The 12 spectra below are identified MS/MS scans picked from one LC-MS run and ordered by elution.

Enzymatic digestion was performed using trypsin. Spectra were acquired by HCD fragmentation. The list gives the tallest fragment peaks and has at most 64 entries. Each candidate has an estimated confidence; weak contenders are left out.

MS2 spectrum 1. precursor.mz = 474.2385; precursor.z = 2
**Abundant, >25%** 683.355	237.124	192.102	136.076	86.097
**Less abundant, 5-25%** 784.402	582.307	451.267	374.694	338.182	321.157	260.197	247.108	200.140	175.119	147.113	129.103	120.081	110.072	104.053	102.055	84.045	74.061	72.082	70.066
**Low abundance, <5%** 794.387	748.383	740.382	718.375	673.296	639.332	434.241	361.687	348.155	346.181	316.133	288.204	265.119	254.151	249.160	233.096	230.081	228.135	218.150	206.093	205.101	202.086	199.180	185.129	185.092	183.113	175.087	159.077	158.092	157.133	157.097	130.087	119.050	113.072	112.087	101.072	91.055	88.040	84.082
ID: YTTMIYR (prob. 0.99)
Peak annotations:
- 74.061: Imm-T
- 86.097: Imm-L/I
- 104.053: Imm-M
- 112.087: Imm-R-NH3
- 136.076: Imm-Y
- 158.092: y1-NH3
- 175.119: y1
- 205.101: int TM-CO
- 233.096: int TM
- 237.124: a2
- 247.108: b2-H2O
- 265.119: b2
- 321.157: y2-NH3
- 338.182: y2
- 346.181: int TMI
- 348.155: b3-H2O
- 434.241: y3-NH3
- 451.267: y3
- 582.307: y4
- 683.355: y5
- 784.402: y6

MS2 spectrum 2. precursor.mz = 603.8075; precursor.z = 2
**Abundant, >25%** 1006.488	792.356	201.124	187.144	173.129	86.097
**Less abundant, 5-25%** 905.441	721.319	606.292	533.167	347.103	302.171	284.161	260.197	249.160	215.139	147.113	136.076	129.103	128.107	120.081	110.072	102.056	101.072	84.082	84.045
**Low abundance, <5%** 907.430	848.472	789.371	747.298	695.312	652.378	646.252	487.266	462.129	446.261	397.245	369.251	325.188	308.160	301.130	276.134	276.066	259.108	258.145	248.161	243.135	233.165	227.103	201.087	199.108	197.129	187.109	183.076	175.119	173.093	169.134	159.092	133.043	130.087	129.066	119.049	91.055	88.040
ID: TVTIADC(+57.02)GELK (prob. 0.99)
Peak annotations:
- 84.045: Imm-E-H2O
- 84.082: Imm-K-NH3
- 86.097: Imm-L/I
- 88.040: Imm-D
- 102.056: Imm-E
- 129.103: y1-H2O
- 130.087: y1-NH3
- 133.043: Imm-C(cam)
- 147.113: y1
- 173.129: a2
- 187.144: int TI-CO
- 197.129: int TI-H2O
- 201.124: b2
- 215.139: int TI
- 243.135: int EL
- 260.197: y2
- 276.066: int DC(+57.02)
- 284.161: b3-H2O
- 302.171: b3
- 347.103: int ADC(+57.02)
- 397.245: b4-H2O
- 446.261: y4
- 462.129: int DC(+57.02)GE
- 606.292: y5
- 721.319: y6
- 792.356: y7
- 905.441: y8
- 1006.488: y9

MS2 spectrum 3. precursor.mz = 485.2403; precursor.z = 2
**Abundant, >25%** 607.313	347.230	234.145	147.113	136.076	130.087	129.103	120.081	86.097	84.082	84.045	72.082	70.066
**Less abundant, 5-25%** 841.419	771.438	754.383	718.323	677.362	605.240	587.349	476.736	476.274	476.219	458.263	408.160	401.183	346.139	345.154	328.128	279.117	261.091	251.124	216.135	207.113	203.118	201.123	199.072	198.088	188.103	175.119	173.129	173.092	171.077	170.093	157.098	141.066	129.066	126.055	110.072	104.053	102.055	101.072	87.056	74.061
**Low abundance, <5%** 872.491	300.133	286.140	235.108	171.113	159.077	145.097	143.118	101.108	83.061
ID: QSFMELSK (prob. 0.99)
Peak annotations:
- 84.045: Imm-E-H2O
- 84.082: Imm-K-NH3
- 86.097: Imm-L/I
- 101.072: a1
- 101.108: Imm-K
- 102.055: Imm-E
- 104.053: Imm-M
- 120.081: Imm-F
- 129.103: y1-H2O
- 130.087: y1-NH3
- 147.113: y1
- 173.129: int LS-CO
- 188.103: a2
- 198.088: b2-H2O
- 199.072: b2-NH3
- 201.123: int LS
- 207.113: int SF-CO
- 216.135: y2-H2O
- 234.145: y2
- 235.108: int SF
- 251.124: int FM-CO
- 261.091: int ME
- 279.117: int FM
- 345.154: b3-H2O
- 346.139: b3-NH3
- 347.230: y3
- 408.160: int FME
- 458.263: y4-H2O
- 476.274: y4
- 605.240: b5-H2O
- 607.313: y5
- 718.323: b6-H2O
- 754.383: y6
- 841.419: y7

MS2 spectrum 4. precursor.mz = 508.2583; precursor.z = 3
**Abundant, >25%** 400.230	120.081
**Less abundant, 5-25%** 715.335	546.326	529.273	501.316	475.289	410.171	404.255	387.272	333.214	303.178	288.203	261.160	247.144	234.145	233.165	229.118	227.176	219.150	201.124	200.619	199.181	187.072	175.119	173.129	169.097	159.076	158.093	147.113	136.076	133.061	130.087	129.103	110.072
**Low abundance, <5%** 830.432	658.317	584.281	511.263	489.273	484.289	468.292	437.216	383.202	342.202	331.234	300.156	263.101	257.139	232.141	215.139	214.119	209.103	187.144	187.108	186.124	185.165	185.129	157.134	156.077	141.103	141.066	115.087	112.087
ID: VFFDVSIGEEPAGR (prob. 0.99)
Peak annotations:
- 112.087: Imm-R-NH3
- 120.081: Imm-F
- 141.103: int PA-CO
- 158.093: y1-NH3
- 159.076: int GE-CO
- 169.097: int PA
- 173.129: int SI-CO
- 175.119: y1
- 187.072: int GE
- 187.108: int VS
- 200.619: y4++
- 201.124: int SI
- 219.150: a2
- 232.141: y2
- 247.144: b2
- 263.101: int FD
- 300.156: int IGE
- 303.178: y3
- 383.202: y4-NH3
- 400.230: y4
- 410.171: int FFD
- 511.263: y5-H2O
- 529.273: y5
- 658.317: y6
- 715.335: y7
Apparently also in the isolation window: FLIDLASGGTAAAVSK, charge 3, m/z 507.62; its peaks: y1 147.113, y2 234.145, b2 261.160, y3 333.214, y5 475.289, b4 489.273, y6 546.326

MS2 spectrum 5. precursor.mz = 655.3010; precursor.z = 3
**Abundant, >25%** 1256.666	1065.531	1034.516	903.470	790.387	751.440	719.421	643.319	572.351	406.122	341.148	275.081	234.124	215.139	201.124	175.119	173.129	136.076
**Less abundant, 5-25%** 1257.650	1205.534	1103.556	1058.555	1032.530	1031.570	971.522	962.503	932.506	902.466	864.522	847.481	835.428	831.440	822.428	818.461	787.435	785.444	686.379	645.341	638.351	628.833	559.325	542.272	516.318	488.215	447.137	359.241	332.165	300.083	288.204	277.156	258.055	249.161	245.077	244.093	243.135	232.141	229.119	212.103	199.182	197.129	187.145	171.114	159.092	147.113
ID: NFDGNC(+57.02)PTSWVNHFIR (prob. 0.90)
Peak annotations:
- 159.092: Imm-W
- 175.119: y1
- 234.124: a2
- 288.204: y2
- 628.833: y10++
- 686.379: y5
- 785.444: y6
- 971.522: y7
- 1058.555: y8
- 1256.666: y10

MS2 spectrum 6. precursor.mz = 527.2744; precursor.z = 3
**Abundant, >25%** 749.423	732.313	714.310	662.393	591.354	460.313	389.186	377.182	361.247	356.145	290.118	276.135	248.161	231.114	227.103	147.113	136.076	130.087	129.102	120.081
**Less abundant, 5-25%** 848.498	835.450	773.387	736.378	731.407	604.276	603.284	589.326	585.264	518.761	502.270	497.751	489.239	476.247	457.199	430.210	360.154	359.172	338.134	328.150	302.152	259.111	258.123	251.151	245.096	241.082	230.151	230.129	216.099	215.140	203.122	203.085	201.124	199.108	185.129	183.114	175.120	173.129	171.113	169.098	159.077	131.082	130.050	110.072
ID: QFTPEEVSAMVLTK (prob. 0.99)
Peak annotations:
- 120.081: Imm-F
- 129.102: y1-H2O
- 130.087: y1-NH3
- 131.082: int SA-CO
- 147.113: y1
- 159.077: int SA
- 171.113: int TP-CO
- 199.108: int TP
- 203.085: int AM
- 203.122: int MV-CO
- 215.140: int LT
- 227.103: int PE
- 230.151: y2-H2O
- 231.114: int MV
- 248.161: y2
- 258.123: b2-H2O
- 259.111: b2-NH3
- 276.135: b2
- 290.118: int SAM
- 302.152: int AMV
- 328.150: int TPE
- 338.134: int PEE-H2O
- 356.145: int PEE
- 359.172: b3-H2O
- 360.154: b3-NH3
- 361.247: y3
- 377.182: b3
- 389.186: int VSAM
- 460.313: y4
- 585.264: b5-H2O
- 591.354: y5
- 603.284: b5
- 662.393: y6
- 714.310: b6-H2O
- 731.407: y7-H2O
- 732.313: b6
- 749.423: y7
- 848.498: y8

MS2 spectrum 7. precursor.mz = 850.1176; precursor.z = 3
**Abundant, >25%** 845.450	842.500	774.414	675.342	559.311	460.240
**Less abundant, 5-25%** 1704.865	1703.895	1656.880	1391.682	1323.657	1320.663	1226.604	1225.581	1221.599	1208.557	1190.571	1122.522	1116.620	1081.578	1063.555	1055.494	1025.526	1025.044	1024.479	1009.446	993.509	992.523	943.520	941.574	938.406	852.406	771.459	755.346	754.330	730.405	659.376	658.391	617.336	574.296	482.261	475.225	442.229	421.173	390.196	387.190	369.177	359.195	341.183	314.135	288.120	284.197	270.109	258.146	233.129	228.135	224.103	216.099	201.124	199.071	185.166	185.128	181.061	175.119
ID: ESAVIASPHPDFGEAVVAIVVPSEK (prob. 0.90)
Peak annotations:
- 199.071: b2-H2O
- 258.146: y2-H2O
- 270.109: b3-H2O
- 284.197: int AVI
- 288.120: b3
- 314.135: int PSE
- 359.195: a4
- 369.177: b4-H2O
- 387.190: b4
- 442.229: y4-H2O
- 460.240: y4
- 482.261: b5-H2O
- 559.311: y5
- 771.459: y7
- 842.500: y8
- 941.574: y9
- 1025.044: y20++
- 1081.578: y21++
- 1656.880: y16

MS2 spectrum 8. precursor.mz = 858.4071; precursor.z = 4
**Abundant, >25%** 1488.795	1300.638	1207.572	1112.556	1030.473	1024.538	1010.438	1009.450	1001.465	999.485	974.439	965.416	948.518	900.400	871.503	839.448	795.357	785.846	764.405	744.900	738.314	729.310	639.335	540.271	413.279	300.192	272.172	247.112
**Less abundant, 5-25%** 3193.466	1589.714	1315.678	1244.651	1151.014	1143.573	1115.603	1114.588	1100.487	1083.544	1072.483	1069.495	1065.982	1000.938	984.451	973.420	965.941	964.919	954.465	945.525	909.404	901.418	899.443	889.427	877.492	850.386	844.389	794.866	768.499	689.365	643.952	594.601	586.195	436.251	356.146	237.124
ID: EADTQQDHNLHDAIQTEALSTLC(+57.02)SIVTYEK (prob. 0.90)
Peak annotations:
- 300.192: int SIV
- 540.271: y4
- 639.335: y5
- 729.310: b13-H2O++
- 738.314: b13++
- 785.846: b14-H2O++
- 794.866: b14++
- 839.448: y7
- 900.400: b16-H2O++
- 909.404: b16++
- 964.919: b17-H2O++
- 965.416: b17-NH3++
- 999.485: y8
- 1000.938: b18-NH3++
- 1009.450: b18++
- 1065.982: b19++
- 1100.487: b20-H2O++
- 1112.556: y9
- 1151.014: b21-H2O++
- 1207.572: b22-H2O++
- 1300.638: y11

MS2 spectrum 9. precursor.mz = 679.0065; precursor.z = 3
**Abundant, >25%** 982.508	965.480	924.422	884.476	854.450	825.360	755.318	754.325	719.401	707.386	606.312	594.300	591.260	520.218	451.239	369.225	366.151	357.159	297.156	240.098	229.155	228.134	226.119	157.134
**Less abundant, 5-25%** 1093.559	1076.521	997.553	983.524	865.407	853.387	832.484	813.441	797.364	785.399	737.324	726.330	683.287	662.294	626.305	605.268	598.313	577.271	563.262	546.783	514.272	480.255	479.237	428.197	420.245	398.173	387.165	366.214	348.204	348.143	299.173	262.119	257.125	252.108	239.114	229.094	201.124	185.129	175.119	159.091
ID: APQMYYAVQQFLNNHPL picked at isotope +1 (prob. 0.90)
Peak annotations:
- 229.155: y2
- 297.156: b3
- 299.173: int AVQ
- 348.204: y3-H2O
- 357.159: int PQM
- 366.151: int NNH
- 366.214: y3
- 398.173: int YYA
- 428.197: b4
- 479.237: int LNNH
- 480.255: y4
- 563.262: a5
- 577.271: y5-NH3
- 591.260: b5
- 594.300: y5
- 683.287: int PQMYY
- 707.386: y6
- 726.330: a6
- 754.325: b6
- 797.364: a7
- 825.360: b7
- 854.450: y7
- 924.422: b8
- 965.480: y8-NH3
- 982.508: y8
- 1093.559: y9-NH3

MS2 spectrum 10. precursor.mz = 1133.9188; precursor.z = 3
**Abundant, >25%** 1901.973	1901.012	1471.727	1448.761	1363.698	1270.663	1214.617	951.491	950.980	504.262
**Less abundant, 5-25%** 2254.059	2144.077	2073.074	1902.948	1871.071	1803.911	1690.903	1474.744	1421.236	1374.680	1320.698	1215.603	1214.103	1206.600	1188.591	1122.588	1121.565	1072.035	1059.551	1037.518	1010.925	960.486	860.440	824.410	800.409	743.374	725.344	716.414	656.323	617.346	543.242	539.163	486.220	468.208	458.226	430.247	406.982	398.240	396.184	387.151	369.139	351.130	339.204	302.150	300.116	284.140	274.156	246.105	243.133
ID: ESTSVGLSVLGQVAGNPGFKPWEVEDVLPTMR (prob. 0.99)
Peak annotations:
- 284.140: int PW
- 300.116: b3-H2O
- 302.150: int PGF
- 387.151: b4-H2O
- 398.240: int VLGQ
- 430.247: int PGFK
- 486.220: b5-H2O
- 504.262: y4
- 543.242: b6-H2O
- 617.346: y5
- 656.323: b7-H2O
- 716.414: y6
- 800.409: y13++
- 860.440: b9
- 950.980: y16++
- 960.486: y8
- 1059.551: y9
- 1072.035: y19++
- 1121.565: y20++
- 1188.591: y10
- 1214.103: y22++
- 1270.663: y23++
- 1363.698: y25++
- 1374.680: y11
- 1448.761: b28++
- 1471.727: y12
- 1803.911: y15

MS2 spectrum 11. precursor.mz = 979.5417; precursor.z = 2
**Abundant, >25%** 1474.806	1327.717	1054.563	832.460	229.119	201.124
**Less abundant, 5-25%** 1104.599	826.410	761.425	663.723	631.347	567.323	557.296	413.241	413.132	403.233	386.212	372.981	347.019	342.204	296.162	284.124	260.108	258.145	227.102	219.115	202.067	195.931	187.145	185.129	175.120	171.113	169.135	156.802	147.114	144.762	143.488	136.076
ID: VELAAFPGELVAMQLIEK (prob. 0.90)
Peak annotations:
- 147.114: y1
- 171.113: int VA
- 185.129: int LA
- 201.124: a2
- 219.115: int AF
- 229.119: b2
- 258.145: y2-H2O
- 260.108: int MQ
- 284.124: int PGE
- 342.204: b3
- 403.233: int LAAF
- 413.241: b4
- 631.347: b6
- 761.425: y6
- 832.460: y7
- 1474.806: y13

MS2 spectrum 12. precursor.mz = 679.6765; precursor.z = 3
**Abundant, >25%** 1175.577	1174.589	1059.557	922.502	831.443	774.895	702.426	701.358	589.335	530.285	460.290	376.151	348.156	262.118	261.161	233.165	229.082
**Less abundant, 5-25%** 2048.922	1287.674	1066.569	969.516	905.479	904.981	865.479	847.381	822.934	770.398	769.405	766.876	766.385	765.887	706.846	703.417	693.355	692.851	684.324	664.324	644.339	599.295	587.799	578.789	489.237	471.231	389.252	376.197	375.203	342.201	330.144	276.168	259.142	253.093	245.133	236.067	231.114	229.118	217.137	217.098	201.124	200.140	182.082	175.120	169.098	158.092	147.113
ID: (+42.01)-GEFLFNIDHGYLEALTR (prob. 0.99)
Peak annotations:
- 158.092: y1-NH3
- 175.120: y1
- 201.124: int ID-CO
- 229.082: b2
- 229.118: int ID
- 233.165: int FL-CO
- 253.093: int DH
- 259.142: y2-NH3
- 261.161: int FL
- 262.118: int FN
- 276.168: y2
- 348.156: a3
- 375.203: int LFN
- 376.151: b3
- 389.252: y3
- 460.290: y4
- 471.231: b4-H2O
- 489.237: b4
- 530.285: y9++
- 578.789: y10-H2O++
- 587.799: y10++
- 589.335: y5
- 644.339: y11++
- 692.851: y12-NH3++
- 693.355: y12-NH3++ M+1
- 701.358: y12++
- 702.426: y6
- 765.887: y13-H2O++
- 766.385: y13-NH3++
- 774.895: y13++
- 822.934: y14-NH3++
- 831.443: y14++
- 865.479: y7
- 904.981: y15++
- 905.479: y8-NH3
- 922.502: y8
- 1059.557: y9
- 1174.589: y10
- 1287.674: y11